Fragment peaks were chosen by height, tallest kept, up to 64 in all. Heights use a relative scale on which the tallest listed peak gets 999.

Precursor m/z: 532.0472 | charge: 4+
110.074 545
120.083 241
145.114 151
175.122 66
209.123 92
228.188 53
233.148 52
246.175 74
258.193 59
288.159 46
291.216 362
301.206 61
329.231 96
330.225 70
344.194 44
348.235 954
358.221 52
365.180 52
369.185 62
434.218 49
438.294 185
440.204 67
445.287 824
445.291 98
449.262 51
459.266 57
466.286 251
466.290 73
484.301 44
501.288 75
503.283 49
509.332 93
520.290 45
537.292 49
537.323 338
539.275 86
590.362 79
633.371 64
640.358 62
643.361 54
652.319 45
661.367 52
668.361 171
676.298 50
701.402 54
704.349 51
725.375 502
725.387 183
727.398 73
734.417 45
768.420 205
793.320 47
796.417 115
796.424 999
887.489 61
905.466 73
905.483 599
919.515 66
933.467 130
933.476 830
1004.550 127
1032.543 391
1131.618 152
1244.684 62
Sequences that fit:
  (+144.10)-LAHAMGAHVVLFTTSPGK(+144.10) 0.99
Calculated mass: 2124.1758 Da | Cleavages seen: 16 of 17 | Neutral mass: 2124.160 Da
Peak assignments: 291.22 is y(1), 348.24 is y(2), 445.29 is y(3), 633.37 is y(5), 734.42 is y(6), 258.19 is b(1), 329.23 is b(2), 466.29 is b(3), 537.32 is b(4), 668.36 is b(5), 725.39 is b(6), 796.42 is b(7), 933.48 is b(8), 1032.54 is b(9), 1131.62 is b(10), 1244.68 is b(11), 330.23 is y(2)-H2O, 438.29 is a(3), 509.33 is a(4), 905.48 is a(8), 1004.55 is a(9), 110.07 is imm. H, 120.08 is imm. F

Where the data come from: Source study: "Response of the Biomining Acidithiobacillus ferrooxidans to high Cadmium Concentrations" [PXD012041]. In terms of species, the sample is from Acidithiobacillus ferrooxidans ATCC 53993. Experimental condition: strain: ATCC 53993; material: cells; itraq mix: control (114), adapted to 100 mM CdSO4 (115), 60 min shock in 75 mM CdSO4 (116). Protease: trypsin. The experiment used TripleTOF 5600 as its mass spectrometer.